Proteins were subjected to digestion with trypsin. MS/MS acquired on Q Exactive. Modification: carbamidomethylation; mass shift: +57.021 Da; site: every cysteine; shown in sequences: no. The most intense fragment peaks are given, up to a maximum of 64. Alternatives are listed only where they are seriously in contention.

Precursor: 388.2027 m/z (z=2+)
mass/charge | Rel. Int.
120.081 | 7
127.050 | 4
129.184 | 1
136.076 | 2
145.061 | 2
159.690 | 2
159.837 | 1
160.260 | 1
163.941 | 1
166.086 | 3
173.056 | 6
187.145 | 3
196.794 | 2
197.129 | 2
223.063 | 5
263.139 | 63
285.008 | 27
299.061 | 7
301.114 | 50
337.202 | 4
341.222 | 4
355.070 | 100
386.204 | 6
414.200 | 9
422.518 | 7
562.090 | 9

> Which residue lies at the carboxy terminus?
F (phenylalanine).

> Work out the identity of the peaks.
y1 (166.086); y2 (263.139); b2 (173.056); b3 (301.114); b4 (414.200); a2 (145.061); a4 (386.204); int(VP) (197.129); Imm-F (120.081)

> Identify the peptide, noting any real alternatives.
GDQLVPF (95%)

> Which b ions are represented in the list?
b2, b3 and b4.

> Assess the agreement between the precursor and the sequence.
The calculated value is m/z 388.2029, and the resulting error is -0.5 ppm.